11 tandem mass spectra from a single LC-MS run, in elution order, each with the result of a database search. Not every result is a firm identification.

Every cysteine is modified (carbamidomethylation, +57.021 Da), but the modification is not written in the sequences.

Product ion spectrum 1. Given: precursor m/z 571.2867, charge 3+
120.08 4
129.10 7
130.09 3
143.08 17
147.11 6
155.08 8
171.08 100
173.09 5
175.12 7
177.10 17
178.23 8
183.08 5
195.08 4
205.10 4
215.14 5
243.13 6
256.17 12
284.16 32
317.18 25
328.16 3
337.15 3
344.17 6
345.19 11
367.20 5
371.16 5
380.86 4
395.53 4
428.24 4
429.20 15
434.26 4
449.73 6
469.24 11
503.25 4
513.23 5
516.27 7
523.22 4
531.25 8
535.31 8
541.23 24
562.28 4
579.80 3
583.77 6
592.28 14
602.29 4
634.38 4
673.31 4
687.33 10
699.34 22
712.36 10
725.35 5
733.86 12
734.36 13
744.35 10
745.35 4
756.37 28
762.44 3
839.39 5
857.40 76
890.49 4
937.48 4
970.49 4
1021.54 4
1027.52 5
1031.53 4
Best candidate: EAGPQAHMQQVTSSLK (prob. 90%)
Formula: C71H118N22O25S
Matched intensity: 10%
Fragment assignments:
129.10  y1-H2O
130.09  y1-NH3
147.11  y1
173.09  a2
183.08  b2-H2O
337.15  b4-H2O
434.26  y4
535.31  y5
579.80  y10++
634.38  y6
673.31  b7-H2O
762.44  y7
890.49  y8
1021.54  y9

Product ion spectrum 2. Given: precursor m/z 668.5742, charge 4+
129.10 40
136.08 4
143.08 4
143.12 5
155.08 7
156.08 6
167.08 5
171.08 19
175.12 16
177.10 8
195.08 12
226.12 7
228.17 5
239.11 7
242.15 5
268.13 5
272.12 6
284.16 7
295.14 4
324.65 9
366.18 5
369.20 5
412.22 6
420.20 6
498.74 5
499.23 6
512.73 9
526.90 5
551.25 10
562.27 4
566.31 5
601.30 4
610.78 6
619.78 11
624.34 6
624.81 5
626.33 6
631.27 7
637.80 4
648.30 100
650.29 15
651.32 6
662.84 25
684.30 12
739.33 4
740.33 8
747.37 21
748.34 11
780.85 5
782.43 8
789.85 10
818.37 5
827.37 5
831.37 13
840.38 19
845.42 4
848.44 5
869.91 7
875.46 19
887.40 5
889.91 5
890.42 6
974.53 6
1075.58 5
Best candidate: HTTERDFHVDEQTTVKVPMMNR (prob. 99%)
Formula: C112H179N35O37S2
Matched intensity: 52%
Fragment assignments:
175.12  y1
228.17  internal VK
239.11  b2
324.65  y5++
420.20  y3
499.23  b12+++
512.73  b8++
551.25  y4
562.27  b9++
610.78  b10-H2O++
619.78  b10++
631.27  y5-NH3
648.30  y5
684.30  b11++
739.33  b12-H2O++
740.33  b6
747.37  y6
748.34  b12++
789.85  b13-H2O++
840.38  b14-H2O++
875.46  y7
887.40  b7
889.91  b15-H2O++
890.42  b15-H2O++ isotope
974.53  y8
1075.58  y9

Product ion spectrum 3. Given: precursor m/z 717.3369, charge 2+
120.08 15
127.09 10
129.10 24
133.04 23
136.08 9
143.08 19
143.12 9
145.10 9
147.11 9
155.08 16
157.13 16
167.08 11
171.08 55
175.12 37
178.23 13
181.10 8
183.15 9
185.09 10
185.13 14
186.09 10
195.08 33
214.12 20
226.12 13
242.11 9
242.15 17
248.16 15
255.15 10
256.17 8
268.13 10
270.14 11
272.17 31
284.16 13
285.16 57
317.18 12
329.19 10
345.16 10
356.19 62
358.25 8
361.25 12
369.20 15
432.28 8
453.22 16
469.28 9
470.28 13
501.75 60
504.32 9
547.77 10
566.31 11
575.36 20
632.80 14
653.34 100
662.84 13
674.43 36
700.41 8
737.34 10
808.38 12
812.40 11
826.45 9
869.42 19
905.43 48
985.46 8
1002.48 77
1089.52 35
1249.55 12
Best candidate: ALCSPPACSAFPR (prob. 99%)
Formula: C61H96N18O18S2
Matched intensity: 34%
Fragment assignments:
120.08  F immonium
133.04  C(cam) immonium
157.13  a2
175.12  y1
185.13  b2
255.15  y2-NH3
272.17  y2
345.16  b3
453.22  y8++
501.75  y9++
737.34  y6
808.38  y7
905.43  y8
985.46  y9-NH3
1002.48  y9
1089.52  y10
1249.55  y11

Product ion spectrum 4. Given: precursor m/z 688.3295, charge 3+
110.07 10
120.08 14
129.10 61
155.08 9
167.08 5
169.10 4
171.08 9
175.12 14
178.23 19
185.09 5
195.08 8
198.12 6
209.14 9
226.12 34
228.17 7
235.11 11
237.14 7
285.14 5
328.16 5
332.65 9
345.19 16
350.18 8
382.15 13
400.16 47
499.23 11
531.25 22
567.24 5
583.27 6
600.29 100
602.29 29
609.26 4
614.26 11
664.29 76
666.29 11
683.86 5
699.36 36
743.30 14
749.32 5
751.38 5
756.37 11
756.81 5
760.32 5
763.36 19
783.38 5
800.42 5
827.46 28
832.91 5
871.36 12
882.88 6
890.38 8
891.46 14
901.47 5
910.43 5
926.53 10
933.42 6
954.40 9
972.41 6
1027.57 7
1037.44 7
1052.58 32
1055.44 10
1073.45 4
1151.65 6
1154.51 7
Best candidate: DFHVDEQTTVKVPM[Oxidation]MNR (prob. 50%); or DFHVDEQTTVKVPMM[Oxidation]NR (prob. 45%)
The peaks do not settle the modification site.
Fragment assignments under the best match:
110.07  H immonium
120.08  F immonium
175.12  y1
235.11  a2
332.65  y5++
382.15  b3-H2O
400.16  b3
499.23  b4
567.24  y4
600.29  y5-CH4SO
614.26  b5
664.29  y5
699.36  y6-CH4SO
743.30  b6
763.36  y6
827.46  y7-CH4SO
871.36  b7
891.46  y7
926.53  y8-CH4SO
954.40  b8-H2O
972.41  b8
1027.57  y9-CH4SO
1055.44  b9-H2O
1073.45  b9
1154.51  b10-H2O

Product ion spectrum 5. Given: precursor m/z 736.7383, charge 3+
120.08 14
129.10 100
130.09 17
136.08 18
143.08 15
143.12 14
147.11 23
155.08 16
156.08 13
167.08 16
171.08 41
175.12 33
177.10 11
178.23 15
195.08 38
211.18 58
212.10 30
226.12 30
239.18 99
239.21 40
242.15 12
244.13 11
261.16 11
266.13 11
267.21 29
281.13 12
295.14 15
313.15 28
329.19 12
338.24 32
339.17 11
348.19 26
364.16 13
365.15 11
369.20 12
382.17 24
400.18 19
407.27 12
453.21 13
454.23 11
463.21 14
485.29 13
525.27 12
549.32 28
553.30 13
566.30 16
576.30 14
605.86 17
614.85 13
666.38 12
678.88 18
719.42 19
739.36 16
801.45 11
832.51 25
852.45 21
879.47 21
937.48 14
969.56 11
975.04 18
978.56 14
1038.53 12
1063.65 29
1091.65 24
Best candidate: KMPPRVPTAIHQLYLDSNK (prob. 99%)
Formula: C99H162N28O27S
Matched intensity: 27%
Fragment assignments:
129.10  y1-H2O
130.09  y1-NH3
136.08  Y immonium
147.11  y1
244.13  y2-NH3
261.16  y2
348.19  y3
463.21  y4
576.30  y5
678.88  b12++
739.36  y6
852.45  y7
975.04  y17++
978.56  b9
1063.65  a10
1091.65  b10

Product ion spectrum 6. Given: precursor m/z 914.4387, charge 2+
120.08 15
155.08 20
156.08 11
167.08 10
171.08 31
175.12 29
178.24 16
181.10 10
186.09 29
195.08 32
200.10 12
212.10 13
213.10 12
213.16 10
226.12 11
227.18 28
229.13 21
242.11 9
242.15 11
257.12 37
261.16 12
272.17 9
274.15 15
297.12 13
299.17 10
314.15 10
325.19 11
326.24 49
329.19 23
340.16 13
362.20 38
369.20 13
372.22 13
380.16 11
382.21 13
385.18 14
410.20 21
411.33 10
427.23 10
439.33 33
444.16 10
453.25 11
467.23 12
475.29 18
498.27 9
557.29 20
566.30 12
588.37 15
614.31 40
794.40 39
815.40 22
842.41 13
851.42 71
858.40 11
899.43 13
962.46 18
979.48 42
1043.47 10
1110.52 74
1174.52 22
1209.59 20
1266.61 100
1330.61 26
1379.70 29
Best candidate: AGGAQLGVM[Oxidation]QGPMGPMGPR (prob. 98%)
Formula: C75H126N24O23S3
Matched intensity: 40%
Fragment assignments:
175.12  y1
186.09  b3
229.13  a4
257.12  b4
272.17  y2
299.17  internal QLG
314.15  internal GGAQ
329.19  y3
385.18  b5
498.27  b6
557.29  y5
614.31  y6
842.41  y8
899.43  y9
1110.52  y11-CH4SO
1174.52  y11
1209.59  y12-CH4SO
1266.61  y13-CH4SO
1330.61  y13
1379.70  y14-CH4SO

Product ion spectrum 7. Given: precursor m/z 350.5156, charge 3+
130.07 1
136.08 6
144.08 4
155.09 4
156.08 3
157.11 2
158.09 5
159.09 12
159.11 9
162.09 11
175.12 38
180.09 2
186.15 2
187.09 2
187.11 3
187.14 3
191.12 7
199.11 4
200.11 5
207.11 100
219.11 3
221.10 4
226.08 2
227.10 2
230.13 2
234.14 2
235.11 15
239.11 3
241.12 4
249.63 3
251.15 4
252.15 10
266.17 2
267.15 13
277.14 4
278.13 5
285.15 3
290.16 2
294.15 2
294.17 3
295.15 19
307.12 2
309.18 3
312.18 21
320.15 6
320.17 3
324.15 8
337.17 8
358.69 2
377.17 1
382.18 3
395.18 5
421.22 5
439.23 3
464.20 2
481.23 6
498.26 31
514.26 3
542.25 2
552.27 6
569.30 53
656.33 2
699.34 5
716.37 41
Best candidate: VSFFAWHR (prob. 99%)
Formula: C52H68N14O10
Matched intensity: 74%
Fragment assignments:
157.11  y1-H2O
158.09  y1-NH3
159.09  W immonium
159.11  a2
175.12  y1
187.11  b2
191.12  internal FA-CO
207.11  internal SF-CO
219.11  internal FA
235.11  internal SF
241.12  y3-NH3++
249.63  y3++
285.15  y4++
294.17  y2-H2O
295.15  y2-NH3
312.18  y2
324.15  internal WH
358.69  y5++
382.18  internal SFF
395.18  internal AWH
481.23  y3-NH3
498.26  y3
542.25  internal FAWH
552.27  y4-NH3
569.30  y4
699.34  y5-NH3
716.37  y5

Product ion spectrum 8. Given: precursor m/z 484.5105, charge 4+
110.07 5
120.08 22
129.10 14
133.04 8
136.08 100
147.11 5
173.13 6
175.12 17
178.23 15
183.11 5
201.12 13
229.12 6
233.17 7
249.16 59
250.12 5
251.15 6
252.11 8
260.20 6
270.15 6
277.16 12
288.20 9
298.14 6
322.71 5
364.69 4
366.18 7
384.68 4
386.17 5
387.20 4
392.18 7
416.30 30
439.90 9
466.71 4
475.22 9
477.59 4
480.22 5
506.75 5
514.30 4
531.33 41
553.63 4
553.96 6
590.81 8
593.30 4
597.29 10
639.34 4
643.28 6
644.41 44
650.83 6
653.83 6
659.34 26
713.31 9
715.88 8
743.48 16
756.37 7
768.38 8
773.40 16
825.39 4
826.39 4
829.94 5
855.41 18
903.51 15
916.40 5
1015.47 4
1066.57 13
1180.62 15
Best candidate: LYLDIHNYCVLDKLR (prob. 99%)
Formula: C88H139N23O24S
Matched intensity: 71%
Fragment assignments:
110.07  H immonium
133.04  C(cam) immonium
136.08  Y immonium
175.12  y1
201.12  internal LD-CO
229.12  internal LD
249.16  a2
251.15  internal IH
252.11  internal HN
277.16  b2
288.20  y2
322.71  y5++
366.18  internal DIH
387.20  y12++++
392.18  internal YLD
416.30  y3
439.90  y10+++
477.59  y11+++
480.22  internal DIHN
514.30  y4-NH3
531.33  y4
553.63  y13+++
553.96  y13+++ isotope
590.81  y9++
644.41  y5
650.83  y10-NH3++
659.34  y10++
715.88  y11++
743.48  y6
773.40  y12++
829.94  y13++
903.51  y7
1066.57  y8
1180.62  y9

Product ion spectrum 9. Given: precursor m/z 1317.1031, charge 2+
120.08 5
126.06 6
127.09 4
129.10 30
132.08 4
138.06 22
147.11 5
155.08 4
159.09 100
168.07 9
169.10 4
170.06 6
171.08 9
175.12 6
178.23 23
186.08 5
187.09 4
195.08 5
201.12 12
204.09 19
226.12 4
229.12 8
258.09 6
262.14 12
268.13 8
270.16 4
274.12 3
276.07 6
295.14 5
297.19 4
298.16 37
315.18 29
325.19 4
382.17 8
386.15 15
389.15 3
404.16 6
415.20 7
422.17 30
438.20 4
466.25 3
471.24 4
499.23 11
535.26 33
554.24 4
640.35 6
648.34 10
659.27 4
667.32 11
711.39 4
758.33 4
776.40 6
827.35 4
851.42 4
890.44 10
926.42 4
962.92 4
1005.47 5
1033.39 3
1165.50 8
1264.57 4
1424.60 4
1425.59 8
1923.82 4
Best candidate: DIWKPAPCQICVCDNGAILCDK (prob. 99%)
Formula: C111H177N31O35S4
Matched intensity: 63%
Fragment assignments:
129.10  y1-H2O
147.11  y1
159.09  W immonium
169.10  internal PA
201.12  a2
229.12  b2
258.09  internal PC
262.14  y2
274.12  internal IC
276.07  internal CD
297.19  internal KPA
315.18  internal WK
386.15  internal PCQ
389.15  internal LCD
404.16  y3-H2O
415.20  b3
422.17  y3
499.23  internal PCQI
535.26  y4
554.24  internal PAPCQ
640.35  b5
648.34  y5
659.27  internal PCQIC
667.32  internal PAPCQI
711.39  b6
758.33  internal PCQICV
776.40  y7
890.44  y8
1005.47  y9
1165.50  y10
1264.57  y11
1424.60  y12

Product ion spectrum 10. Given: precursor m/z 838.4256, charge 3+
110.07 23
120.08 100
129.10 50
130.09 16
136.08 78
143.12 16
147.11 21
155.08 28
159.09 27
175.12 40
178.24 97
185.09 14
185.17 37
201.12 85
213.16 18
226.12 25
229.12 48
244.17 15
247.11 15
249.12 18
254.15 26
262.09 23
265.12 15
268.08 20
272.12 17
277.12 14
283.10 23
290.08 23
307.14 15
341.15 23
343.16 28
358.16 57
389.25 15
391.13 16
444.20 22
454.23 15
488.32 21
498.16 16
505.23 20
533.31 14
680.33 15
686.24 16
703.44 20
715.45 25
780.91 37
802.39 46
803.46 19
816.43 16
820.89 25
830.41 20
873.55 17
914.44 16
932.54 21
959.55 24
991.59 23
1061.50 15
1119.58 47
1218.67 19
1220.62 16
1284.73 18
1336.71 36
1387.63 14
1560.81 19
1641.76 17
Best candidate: DIEFIYTAPSSAVCGVSLDVGGKK (prob. 99%)
Formula: C111H177N27O37S
Matched intensity: 41%
Fragment assignments:
120.08  F immonium
129.10  y1-H2O
130.09  y1-NH3
136.08  Y immonium
147.11  y1
201.12  a2
229.12  b2
272.12  internal PSS
343.16  internal APSS
358.16  b3
389.25  y4
488.32  y5
505.23  b4
780.91  y16++
803.46  y8
816.43  y17++
959.55  y10
1119.58  y11
1560.81  y16

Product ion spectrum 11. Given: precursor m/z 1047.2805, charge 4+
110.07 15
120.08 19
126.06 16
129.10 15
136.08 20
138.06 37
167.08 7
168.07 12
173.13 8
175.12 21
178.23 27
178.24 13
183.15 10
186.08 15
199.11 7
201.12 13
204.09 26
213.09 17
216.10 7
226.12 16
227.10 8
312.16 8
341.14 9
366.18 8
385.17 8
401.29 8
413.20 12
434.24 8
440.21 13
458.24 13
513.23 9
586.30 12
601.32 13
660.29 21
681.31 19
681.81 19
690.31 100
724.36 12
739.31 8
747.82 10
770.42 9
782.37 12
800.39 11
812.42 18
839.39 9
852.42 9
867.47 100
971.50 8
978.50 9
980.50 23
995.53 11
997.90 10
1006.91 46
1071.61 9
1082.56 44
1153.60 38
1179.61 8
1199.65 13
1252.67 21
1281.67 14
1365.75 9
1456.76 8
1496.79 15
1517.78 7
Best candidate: YTLSYTAGPQGSPLSDPDVQITGNNIMLVASQPALQGPER (prob. 90%)
Formula: C182H289N49O62S
Matched intensity: 37%
Fragment assignments:
136.08  Y immonium
175.12  y1
226.12  internal AGP
312.16  internal PDV
413.20  internal PLSD
434.24  y8++
440.21  internal PDVQ
458.24  y4
586.30  y5
770.42  y7
782.37  b7-H2O
800.39  b7
839.39  b8-H2O
867.47  y8
978.50  y9-NH3
995.53  y9
1082.56  y10
1153.60  y11
1252.67  y12
1365.75  y13
1496.79  y14

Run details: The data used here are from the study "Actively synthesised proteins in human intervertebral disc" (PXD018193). Material from Homo sapiens was analysed. Conditions of this sample: material: nucleus pulposus; clinical group: adolescent idiopathic scoliosis (young, non-degenerated); treatment: ex vivo explant culture with heavy arginine and lysine in hypoxia (1% oxygen); time: 7 days; medium: arginine- and lysine-free alpha-MEM with 10% dialysed FBS, Arg6 and Lys4. The proteins were cleaved with trypsin. The instrument was Orbitrap Fusion Lumos, and the fragmentation method was HCD.